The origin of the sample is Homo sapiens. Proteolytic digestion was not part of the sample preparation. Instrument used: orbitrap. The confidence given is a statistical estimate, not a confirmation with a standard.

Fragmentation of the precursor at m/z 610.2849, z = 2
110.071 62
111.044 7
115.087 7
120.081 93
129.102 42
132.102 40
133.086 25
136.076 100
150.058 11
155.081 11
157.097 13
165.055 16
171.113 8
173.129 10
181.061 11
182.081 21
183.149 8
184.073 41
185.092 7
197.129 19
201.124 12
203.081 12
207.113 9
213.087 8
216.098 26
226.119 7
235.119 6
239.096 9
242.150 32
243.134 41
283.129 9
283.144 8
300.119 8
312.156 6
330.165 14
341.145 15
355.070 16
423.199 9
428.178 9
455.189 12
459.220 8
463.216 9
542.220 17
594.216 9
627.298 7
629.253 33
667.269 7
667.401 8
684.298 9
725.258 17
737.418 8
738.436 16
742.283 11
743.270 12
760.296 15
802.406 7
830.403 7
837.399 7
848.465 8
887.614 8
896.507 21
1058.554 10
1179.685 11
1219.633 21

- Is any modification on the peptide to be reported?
  Negative.

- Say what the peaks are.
  132.102: y1; 157.097: a2; 185.092: b2; 242.150: y2-H2O; 243.134: y2-NH3; 300.119: b3; 330.165: y3-NH3; 428.178: b4; 542.220: b5; 629.253: b6; 742.283: b7-H2O; 743.270: b7-NH3; 760.296: b7

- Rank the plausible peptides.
  1) SPDQNSMLSQL, firm